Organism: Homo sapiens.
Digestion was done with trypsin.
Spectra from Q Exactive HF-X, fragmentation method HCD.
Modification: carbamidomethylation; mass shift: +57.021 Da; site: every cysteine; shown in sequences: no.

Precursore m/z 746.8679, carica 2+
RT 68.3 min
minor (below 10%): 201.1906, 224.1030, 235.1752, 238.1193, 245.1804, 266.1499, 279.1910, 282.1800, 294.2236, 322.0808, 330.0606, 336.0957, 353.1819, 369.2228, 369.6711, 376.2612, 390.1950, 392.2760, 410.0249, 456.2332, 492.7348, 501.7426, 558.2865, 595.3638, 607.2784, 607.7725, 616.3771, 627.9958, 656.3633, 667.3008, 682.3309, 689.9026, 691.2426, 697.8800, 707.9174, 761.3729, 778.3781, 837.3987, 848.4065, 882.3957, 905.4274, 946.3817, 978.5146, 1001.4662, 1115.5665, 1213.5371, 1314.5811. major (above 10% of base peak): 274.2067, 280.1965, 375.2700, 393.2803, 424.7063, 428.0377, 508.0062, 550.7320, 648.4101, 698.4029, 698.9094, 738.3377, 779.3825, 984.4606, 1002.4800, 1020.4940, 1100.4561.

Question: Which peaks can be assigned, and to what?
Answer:
ion	m/z
y4	456.2332
y6	682.3309
y7	779.3825
y7²⁺	390.1950
y8	946.3817
y10	1100.4561
y10²⁺	550.7320
y11	1213.5371
y11²⁺	607.2784
b2	280.1965
b3	393.2803
y7-H2O	761.3729
y8-H3PO4	848.4065
y8-H3PO4²⁺	424.7063
y9-H3PO4	905.4274
y10-H3PO4	1002.4800
y10-H3PO4²⁺	501.7426
y11-H3PO4	1115.5665
y11-H3PO4²⁺	558.2865
b3-H2O	375.2700
b6-H3PO4	616.3771
p-H3PO4²⁺	697.8800
internal-PGS(+79.97)	322.0808

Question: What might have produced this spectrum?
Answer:
- FK(+4.03)IPGS(+79.97)PPESMGR(+6.02)	99%

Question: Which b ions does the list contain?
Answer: b2 and b3.

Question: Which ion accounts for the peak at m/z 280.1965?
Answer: At m/z 280.1965: b2, corresponding to the first 2 residues (FK), charge 1+.

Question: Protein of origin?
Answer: Rab GDP dissociation inhibitor beta (GDI2, P50395), residues 56 to 68.